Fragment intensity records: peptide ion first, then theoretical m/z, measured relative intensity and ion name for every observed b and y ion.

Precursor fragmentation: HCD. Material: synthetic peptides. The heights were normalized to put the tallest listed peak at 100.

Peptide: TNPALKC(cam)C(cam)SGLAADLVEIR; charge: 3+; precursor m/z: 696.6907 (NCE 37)
(175.119 62) <y1>
(216.098 64) <b2>
(288.203 64) <y2>
(313.151 5) <b3>
(313.187 6) <b6++>
(384.188 8) <b4>
(417.246 22) <y3>
(516.314 36) <y4>
(629.398 89) <y5>
(730.337 6) <b14++>
(744.425 71) <y6>
(796.400 11) <y14++>
(815.462 84) <y7>
(886.499 100) <y8>
(888.461 11) <y16++>
(936.987 13) <y17++>
(945.428 7) <b8>
(999.583 11) <y9>
(1056.605 24) <y10>
(1143.637 23) <y11>
(1303.667 24) <y12>
(1463.698 32) <y13>
(1591.793 8) <y14>

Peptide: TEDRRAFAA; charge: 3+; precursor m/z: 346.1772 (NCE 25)
(161.092 7) <y2>
(346.204 35) <y6++>
(365.186 25) <b6++>
(403.717 36) <y7++>
(438.720 100) <b7++>
(468.238 65) <y8++>
(474.238 74) <b8++>

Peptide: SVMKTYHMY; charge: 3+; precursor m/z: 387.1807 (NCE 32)
(182.081 100) <y1>
(187.108 41) <b2>
(274.149 9) <b5++>
(313.122 31) <y2>
(421.697 22) <y6++>
(450.181 98) <y3>
(487.217 14) <y7++>
(613.244 19) <y4>
(714.292 56) <y5>
(842.387 47) <y6>
(973.427 8) <y7>